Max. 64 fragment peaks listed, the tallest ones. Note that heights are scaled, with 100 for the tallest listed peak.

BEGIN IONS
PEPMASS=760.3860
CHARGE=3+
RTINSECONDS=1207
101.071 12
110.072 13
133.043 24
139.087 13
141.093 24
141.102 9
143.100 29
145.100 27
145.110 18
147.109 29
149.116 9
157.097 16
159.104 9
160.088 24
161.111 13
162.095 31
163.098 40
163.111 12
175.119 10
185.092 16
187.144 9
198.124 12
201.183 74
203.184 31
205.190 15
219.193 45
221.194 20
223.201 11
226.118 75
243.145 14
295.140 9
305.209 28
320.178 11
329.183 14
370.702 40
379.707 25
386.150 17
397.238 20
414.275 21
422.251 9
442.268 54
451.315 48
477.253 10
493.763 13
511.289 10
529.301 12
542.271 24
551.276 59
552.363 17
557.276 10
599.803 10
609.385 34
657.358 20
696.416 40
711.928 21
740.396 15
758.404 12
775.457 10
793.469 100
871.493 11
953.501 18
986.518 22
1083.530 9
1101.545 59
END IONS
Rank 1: [+304.2054]-HSQTIDDPQC[+57.0215]PSGTK[+304.2054] - 99%
Mods: an iTRAQ 8-plex tag on the N-terminus, carbamidomethylation on C10 and an iTRAQ 8-plex tag on K15; Molecular formula: C81[13C]14H155N27[15N]2O33S; Calculated mass: 2278.1473 Da; Mass error: -4.9 ppm; Cleavages seen: 14 of 14; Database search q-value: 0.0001; Taxon: Homo sapiens; Observed mass: 2278.136 Da; Order not shown by the fragments: none
Ion assignments:
793.469 y5+
226.118 int PQ
551.276 b7++
1101.545 b7+
442.268 b1+
451.315 y1+
696.416 y4+
370.702 b4-H2O++
609.385 y3+
305.209 tag ion
379.707 b4++
133.043 imm. C(cam)
542.271 b7-H2O++
986.518 b6+
414.275 a1+
657.358 b3+
397.238 y5++
953.501 y6+
386.150 int PQC[+57.0215]
552.363 y2+
157.097 int PS-CO
185.092 int PS
740.396 b4-H2O+
329.183 b3++
110.072 imm. H
493.763 b6++
758.404 b4+
198.124 int PQ-CO
101.071 imm. Q
529.301 b2+
871.493 b5+
320.178 b3-H2O++
599.803 b8++
477.253 y6++
775.457 y5-H2O+
511.289 b2-H2O+
1083.530 b7-H2O+

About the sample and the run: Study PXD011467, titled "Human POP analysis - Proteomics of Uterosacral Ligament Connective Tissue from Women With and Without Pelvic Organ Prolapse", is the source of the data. Organism(s): Homo sapiens. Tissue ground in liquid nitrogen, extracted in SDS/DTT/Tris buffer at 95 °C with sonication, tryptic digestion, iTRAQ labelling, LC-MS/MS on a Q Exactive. Sample details: material: uterosacral ligament connective tissue. Digestion: trypsin. The instrument was Q Exactive.